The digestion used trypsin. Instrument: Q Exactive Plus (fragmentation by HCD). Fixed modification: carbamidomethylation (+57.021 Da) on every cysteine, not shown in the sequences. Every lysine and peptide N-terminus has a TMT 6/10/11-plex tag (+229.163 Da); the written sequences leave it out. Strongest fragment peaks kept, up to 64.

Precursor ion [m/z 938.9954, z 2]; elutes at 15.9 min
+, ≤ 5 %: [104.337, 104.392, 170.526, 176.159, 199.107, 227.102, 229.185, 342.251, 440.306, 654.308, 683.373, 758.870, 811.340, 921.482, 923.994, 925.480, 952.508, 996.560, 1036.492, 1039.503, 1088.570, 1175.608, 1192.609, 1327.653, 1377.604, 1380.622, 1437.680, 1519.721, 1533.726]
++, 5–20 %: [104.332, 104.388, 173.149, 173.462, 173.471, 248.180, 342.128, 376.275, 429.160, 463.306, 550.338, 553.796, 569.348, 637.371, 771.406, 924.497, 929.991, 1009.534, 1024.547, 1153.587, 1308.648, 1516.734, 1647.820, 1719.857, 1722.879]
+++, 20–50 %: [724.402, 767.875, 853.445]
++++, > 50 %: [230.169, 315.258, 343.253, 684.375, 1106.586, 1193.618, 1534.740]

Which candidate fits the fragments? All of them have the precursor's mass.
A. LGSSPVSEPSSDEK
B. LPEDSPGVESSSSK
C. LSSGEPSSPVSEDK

The peptide is LPEDSPGVESSSSK (B).

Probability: 0.99
Peak assignments: {"internal PE-CO": 199.107, "internal PE": 227.102, "tag ion": 230.169, "a1+": 315.258, "internal PED": 342.128, "b1+": 343.253, "y1+": 376.275, "internal PEDS": 429.160, "b2+": 440.306, "y2+": 463.306, "y3+": 550.338, "y9++": 553.796, "b3+": 569.348, "y4+": 637.371, "b4+": 684.375, "y5+": 724.402, "y13-H2O++": 758.870, "y13++": 767.875, "b5+": 771.406, "y6+": 853.445, "b7+": 925.480, "precursor-H2O++": 929.991, "y7+": 952.508, "a8+": 996.560, "y8+": 1009.534, "b8+": 1024.547, "y9-H2O+": 1088.570, "y9+": 1106.586, "b9+": 1153.587, "y10-H2O+": 1175.608, "y10+": 1193.618, "y11+": 1308.648, "b11+": 1327.653, "y12+": 1437.680, "y13-H2O+": 1516.734, "y13+": 1534.740}